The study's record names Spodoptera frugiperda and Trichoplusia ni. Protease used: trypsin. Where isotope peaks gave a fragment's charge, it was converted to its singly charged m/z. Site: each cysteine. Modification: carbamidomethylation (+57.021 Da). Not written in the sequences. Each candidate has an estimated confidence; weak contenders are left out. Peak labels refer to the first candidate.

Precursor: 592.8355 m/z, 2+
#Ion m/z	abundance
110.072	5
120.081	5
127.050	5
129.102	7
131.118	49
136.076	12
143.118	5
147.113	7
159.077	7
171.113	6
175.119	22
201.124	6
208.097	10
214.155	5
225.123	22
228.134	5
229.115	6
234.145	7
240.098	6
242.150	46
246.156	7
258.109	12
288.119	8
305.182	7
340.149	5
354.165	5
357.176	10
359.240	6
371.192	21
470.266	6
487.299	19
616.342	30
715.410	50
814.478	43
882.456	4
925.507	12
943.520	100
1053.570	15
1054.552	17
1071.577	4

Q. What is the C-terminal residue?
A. Arginine, i.e. R.

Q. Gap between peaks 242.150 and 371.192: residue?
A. Taking the difference yields 129.042, in agreement with glutamate (E), residue mass 129.043.

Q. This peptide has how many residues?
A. It has 10 residues.

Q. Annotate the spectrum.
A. y8 943.520 | y6 715.410 | b2 242.150 | y7 814.478 | y5 616.342 | y1 175.119 | b2-NH3 225.123 | b3 371.192 | y4 487.299 | y9-NH3 1054.552 | y9-H2O 1053.570 | y8-H2O 925.507 | int QE 258.109 | int QEV 357.176 | y2 246.156 | b4 470.266 | y3 359.240 | int QE-H2O 240.098 | a2 214.155 | b3-NH3 354.165 | y9 1071.577

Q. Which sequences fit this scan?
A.
1) LQEVVEQLAR: 99%

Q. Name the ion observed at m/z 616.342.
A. Peak at m/z 616.342, assigned y5: the last 5 residues (EQLAR), charge 1+.

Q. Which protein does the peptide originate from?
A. SFRICE_000616 (SFRICE_000616, A0A2H1V134, Spodoptera frugiperda), residues 233 to 242 (shared; other genes: 2).

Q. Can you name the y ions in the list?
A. y1, y2, y3, y4, y5, y6, y7, y8 and y9.

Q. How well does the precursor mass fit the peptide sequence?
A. Error in ppm: +0.3 (calculated m/z 592.8353).